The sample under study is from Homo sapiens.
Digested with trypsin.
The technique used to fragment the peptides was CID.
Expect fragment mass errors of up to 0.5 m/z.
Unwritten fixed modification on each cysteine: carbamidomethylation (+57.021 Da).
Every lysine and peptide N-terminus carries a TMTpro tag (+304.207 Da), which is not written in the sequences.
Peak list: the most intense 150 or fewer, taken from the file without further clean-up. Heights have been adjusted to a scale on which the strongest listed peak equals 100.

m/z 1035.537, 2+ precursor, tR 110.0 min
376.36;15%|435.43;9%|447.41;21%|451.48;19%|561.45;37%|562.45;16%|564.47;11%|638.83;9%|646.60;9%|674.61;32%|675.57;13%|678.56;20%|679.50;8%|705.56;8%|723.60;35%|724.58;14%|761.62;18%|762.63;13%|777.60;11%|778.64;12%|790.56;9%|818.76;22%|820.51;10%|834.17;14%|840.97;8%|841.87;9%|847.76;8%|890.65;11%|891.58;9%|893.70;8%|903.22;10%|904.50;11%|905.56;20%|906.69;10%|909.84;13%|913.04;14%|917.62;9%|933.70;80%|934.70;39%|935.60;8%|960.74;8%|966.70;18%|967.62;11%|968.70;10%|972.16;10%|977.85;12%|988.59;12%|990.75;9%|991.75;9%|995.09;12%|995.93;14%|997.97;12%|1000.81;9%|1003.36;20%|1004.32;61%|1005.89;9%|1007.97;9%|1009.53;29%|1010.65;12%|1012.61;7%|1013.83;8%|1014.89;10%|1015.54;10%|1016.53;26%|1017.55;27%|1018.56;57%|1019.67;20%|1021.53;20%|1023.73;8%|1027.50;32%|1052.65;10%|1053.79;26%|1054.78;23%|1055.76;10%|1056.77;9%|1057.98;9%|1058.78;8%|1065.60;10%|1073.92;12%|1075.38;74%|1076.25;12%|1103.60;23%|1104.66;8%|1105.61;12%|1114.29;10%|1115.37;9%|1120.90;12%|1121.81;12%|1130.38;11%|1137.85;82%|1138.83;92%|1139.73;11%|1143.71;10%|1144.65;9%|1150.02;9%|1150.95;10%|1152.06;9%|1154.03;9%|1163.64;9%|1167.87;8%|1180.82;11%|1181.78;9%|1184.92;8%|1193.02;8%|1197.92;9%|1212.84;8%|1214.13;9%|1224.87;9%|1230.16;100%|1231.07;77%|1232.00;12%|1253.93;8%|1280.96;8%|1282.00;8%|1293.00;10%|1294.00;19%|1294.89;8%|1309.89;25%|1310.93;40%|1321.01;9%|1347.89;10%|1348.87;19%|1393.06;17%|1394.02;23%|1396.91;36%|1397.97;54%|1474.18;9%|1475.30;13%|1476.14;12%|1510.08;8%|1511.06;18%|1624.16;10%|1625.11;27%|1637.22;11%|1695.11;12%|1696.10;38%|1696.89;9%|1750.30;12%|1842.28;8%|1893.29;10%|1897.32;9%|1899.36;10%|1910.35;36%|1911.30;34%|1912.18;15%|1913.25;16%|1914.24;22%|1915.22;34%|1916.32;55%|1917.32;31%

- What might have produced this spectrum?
  AANLSGDCSLVNEIFR [firm, 99%]

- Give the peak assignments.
  376.36 b1, 435.43 y3, 447.41 b2, 561.45 b3, 562.45 b3 13C, 564.47 y4, 646.60 a4 or y11-H2O²⁺, 674.61 b4, 675.57 b4 13C, 678.56 y5, 679.50 y5 13C, 761.62 b5, 777.60 y6, 790.56 a6, 818.76 b6, 890.65 y7, 933.70 b7, 934.70 b7 13C, 960.74 y8-NH3, 977.85 y8, 1027.50 p-NH3²⁺, 1137.85 y9, 1163.64 b9-NH3, 1180.82 b9, 1181.78 b9 13C, 1294.00 b10, 1294.89 b10 13C, 1309.89 y11, 1393.06 b11, 1396.91 y12, 1510.08 y13, 1695.11 y15

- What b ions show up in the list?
  b1, b2, b3, b4, b5, b6, b7, b9, b10 and b11.

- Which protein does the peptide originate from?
  Mitochondrial inner membrane protease ATP23 homolog (ATP23, Q9Y6H3), residues 154 to 169.

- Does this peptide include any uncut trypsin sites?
  Zero missed sites.